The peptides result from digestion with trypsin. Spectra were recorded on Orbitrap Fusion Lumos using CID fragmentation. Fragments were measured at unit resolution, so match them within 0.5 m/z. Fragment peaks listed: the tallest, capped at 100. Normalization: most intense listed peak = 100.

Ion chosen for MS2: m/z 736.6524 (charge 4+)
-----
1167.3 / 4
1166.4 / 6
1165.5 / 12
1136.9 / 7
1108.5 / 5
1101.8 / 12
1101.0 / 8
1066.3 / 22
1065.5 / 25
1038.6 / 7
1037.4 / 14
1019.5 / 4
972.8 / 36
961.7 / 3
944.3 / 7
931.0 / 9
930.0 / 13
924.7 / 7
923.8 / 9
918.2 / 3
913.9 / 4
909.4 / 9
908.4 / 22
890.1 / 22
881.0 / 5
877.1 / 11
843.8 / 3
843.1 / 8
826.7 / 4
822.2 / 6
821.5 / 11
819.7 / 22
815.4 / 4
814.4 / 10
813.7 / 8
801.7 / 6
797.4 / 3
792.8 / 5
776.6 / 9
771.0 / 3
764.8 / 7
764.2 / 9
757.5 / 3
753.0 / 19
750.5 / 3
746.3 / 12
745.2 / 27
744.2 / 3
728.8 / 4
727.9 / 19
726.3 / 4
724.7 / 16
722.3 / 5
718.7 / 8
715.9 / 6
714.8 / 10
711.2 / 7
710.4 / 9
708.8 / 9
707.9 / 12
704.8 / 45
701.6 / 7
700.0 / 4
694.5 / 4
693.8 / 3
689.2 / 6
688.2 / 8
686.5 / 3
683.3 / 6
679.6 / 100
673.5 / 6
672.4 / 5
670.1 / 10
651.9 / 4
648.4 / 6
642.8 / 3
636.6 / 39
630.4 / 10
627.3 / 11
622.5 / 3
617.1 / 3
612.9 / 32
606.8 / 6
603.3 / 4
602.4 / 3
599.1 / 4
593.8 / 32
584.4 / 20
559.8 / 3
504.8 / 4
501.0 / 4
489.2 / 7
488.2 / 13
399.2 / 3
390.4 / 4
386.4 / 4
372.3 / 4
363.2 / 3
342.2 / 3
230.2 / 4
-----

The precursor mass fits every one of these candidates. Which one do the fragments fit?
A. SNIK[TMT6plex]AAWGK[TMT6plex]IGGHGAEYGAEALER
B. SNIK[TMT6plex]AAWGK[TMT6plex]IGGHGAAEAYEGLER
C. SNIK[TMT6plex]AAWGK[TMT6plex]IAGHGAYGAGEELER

A

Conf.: firm
Annotation: 399.2: y3-H2O, 488.2: y4, 593.8: b13 3+, 612.9: b14 3+, 636.6: b15 3+, 651.9: y12 2+, 672.4: b4, 679.6: b16 3+, 688.2: y6, 707.9: b9 2+, 726.3: b5-NH3, 745.2: y7, 746.3: y7 13C, 753.0: b18 3+, 776.6: b19 3+, 797.4: b6-NH3, 814.4: b6, 815.4: b6 13C, 819.7: b20 3+, 821.5: b12 2+, 890.1: b13 2+, 908.4: y8, 909.4: y8 13C, 923.8: b23 3+, 972.8: y17 2+, 1019.5: y9-H2O, 1037.4: y9, 1065.5: y18 2+, 1101.0: y19 2+, 1108.5: y10, 1165.5: y11, 1166.4: y11 13C